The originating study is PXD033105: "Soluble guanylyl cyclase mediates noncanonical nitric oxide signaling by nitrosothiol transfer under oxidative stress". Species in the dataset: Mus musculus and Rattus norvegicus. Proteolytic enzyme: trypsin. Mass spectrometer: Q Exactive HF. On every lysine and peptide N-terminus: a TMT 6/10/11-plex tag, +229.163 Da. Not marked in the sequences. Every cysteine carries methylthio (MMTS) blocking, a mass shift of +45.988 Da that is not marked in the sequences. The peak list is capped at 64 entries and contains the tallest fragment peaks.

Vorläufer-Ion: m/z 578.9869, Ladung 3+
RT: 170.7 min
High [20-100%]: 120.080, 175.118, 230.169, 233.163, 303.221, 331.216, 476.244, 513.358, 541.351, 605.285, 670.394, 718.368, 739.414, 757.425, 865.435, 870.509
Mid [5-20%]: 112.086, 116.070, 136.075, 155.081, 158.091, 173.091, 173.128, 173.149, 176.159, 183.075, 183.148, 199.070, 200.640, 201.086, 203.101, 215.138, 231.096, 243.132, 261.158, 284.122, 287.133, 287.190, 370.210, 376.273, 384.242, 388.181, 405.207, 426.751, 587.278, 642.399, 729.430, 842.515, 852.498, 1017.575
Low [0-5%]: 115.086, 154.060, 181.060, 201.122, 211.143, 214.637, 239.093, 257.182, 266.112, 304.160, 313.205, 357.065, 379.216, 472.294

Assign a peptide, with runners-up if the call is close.
TPIESLFIEATER
Est. probability: 99%

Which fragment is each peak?
- 120.080: imm(F)
- 331.216: b1
- 605.285: y5
- 718.368: y6
- 757.425: b5
- 230.169: tag ion
- 865.435: y7
- 739.414: b5-H2O
- 541.351: b3
- 670.394: b4
- 476.244: y4
- 870.509: b6
- 175.118: y1
- 233.163: int. LF-CO
- 303.221: a1
- 513.358: a3
- 158.091: y1-NH3
- 243.132: int. IE
- 1017.575: b7
- 183.148: int. PI-CO
- 173.091: int. AT
- 261.158: int. LF
- 587.278: y5-H2O
- 405.207: y3
- 642.399: a4
- 215.138: int. IE-CO
- 155.081: int. AT-H2O
- 231.096: int. TE
- 203.101: int. TE-CO
- 729.430: a5
- 852.498: b6-H2O
- 287.133: y2-NH3
- 173.128: int. SL-CO
- 183.075: int. EA-H2O
- 388.181: y3-NH3
- 842.515: a6
- 112.086: imm(R-NH3)
- 201.086: int. EA
- 201.122: int. SL
- 304.160: y2
- 211.143: int. PI